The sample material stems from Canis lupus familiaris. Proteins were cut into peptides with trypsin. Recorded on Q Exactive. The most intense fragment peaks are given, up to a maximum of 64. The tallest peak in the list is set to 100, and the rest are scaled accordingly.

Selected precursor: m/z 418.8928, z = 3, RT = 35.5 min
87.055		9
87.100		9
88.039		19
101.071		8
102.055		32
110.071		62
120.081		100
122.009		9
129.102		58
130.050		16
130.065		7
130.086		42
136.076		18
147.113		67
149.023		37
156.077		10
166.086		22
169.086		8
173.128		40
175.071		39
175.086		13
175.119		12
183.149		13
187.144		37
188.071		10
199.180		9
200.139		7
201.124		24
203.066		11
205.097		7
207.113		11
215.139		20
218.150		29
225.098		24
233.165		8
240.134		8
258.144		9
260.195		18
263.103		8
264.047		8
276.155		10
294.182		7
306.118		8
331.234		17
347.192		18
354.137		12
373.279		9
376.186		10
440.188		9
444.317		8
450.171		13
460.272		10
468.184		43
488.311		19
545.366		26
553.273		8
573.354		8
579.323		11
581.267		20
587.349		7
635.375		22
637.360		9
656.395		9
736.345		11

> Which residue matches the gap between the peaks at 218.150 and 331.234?
The gap comes to 113.084. The residue that fits is leucine or isoleucine (L/I), residue mass 113.084.

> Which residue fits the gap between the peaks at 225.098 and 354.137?
For a gap of 129.039, the match is glutamate (E), with residue mass 129.043.

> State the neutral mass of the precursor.
A neutral mass of 1253.657 Da follows from (m/z − 1.00728) × 3.

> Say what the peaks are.
147.113 y1
218.150 y2
331.234 y3
444.317 y4
545.366 y5
225.098 b2
354.137 b3
468.184 b4
581.267 b5
129.102 y1-H2O
130.086 y1-NH3
200.139 y2-H2O
201.124 y2-NH3
656.395 y6-H2O
450.171 b4-H2O
440.188 a4
553.273 a5
87.055 N immonium
102.055 E immonium
110.071 H immonium

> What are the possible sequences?
HSENLETLLAK
Conf.: 0.99